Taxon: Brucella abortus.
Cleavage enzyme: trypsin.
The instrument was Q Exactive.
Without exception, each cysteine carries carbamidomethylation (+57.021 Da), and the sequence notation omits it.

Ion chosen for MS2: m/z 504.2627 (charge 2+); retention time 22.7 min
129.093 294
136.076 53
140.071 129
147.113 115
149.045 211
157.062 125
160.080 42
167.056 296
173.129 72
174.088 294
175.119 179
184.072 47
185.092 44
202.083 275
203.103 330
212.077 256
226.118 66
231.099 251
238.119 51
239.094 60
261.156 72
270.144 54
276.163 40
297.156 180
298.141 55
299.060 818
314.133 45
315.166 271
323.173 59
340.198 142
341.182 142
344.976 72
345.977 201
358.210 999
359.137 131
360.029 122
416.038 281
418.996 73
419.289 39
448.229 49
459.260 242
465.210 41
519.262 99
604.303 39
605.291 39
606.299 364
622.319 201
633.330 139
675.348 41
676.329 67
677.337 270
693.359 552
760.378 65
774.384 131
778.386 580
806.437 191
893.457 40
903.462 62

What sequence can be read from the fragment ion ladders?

Taking the precursor at m/z 504.2627 with its charge of 2+, we get a neutral mass of 1006.511 Da.

y ladder from the C-terminus, baseline water + proton = 19.018:
y1 147.113: +128.095 = K
y2 261.156: +114.043 = N
y3 358.210: +97.054 = P
y4 459.260: +101.050 = T
y5 622.319: +163.059 = Y
y6 693.359: +71.040 = A
y7 806.437: +113.078 = L/I
Step from the final y ion to the whole peptide (MH+): 201.08 = a gap that fits N + S (order open)

From the N-terminus, the b series, with one proton (1.007) as its origin:
b2 202.083: +201.076 = a gap that fits N + S (order open)
b3 315.166: +113.083 = L/I

That gives <201.076>LAYTPNK; these steps do not settle the rest. L stands for leucine or isoleucine, which have the same mass.

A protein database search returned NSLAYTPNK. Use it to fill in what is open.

NS weighs 201.075, for the gap of 201.076.
Peptide mass: 1006.508 Da (calculated).

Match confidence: 0.99
Interpreted peaks: 136.076 [imm(Y)], 147.113 [y_1], 174.088 [a_2], 184.072 [b_2-H2O], 202.083 [b_2], 261.156 [y_2], 297.156 [b_3-H2O], 298.141 [b_3-NH3], 315.166 [b_3], 340.198 [y_3-H2O], 341.182 [y_3-NH3], 358.210 [y_3], 459.260 [y_4], 604.303 [y_5-H2O], 605.291 [y_5-NH3], 622.319 [y_5], 675.348 [y_6-H2O], 676.329 [y_6-NH3], 693.359 [y_6], 806.437 [y_7]